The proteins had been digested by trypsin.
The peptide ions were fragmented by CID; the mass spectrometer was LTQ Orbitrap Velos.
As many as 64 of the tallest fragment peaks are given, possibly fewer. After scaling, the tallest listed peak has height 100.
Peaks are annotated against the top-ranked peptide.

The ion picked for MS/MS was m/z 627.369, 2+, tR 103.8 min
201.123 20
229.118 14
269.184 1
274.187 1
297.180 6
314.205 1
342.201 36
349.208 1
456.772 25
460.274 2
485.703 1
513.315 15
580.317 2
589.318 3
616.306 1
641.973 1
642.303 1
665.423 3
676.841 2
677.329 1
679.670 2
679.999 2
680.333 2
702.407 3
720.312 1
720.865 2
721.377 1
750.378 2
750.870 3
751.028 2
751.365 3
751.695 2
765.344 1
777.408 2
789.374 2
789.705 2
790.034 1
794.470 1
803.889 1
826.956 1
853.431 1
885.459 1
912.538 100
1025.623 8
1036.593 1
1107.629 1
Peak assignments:
460.27	y4+
589.32	y5+ +E
702.41	y6+ +L
912.54	y8+ +PI
456.77	y8++
1025.62	y9+ +L
513.32	y9++
229.12	b2+ +DL
342.20	b3+ +L
665.42	b6+ +PIL
794.47	b7+ +E
1036.59	b9+ +Q[Deamidated]I
1107.63	b10+ +A
201.12	a2+
314.21	a3+
Putative peptide: DLLPILEQ[Deamidated]IAK [0.95]
Mods: deamidation on Q8
Chemical formula: C58H100N12O18
Explained intensity: 81%
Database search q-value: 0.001
Precursor neutral mass: 1252.723 Da
Order taken from the database: D1-L2, P4-I5, Q8-I9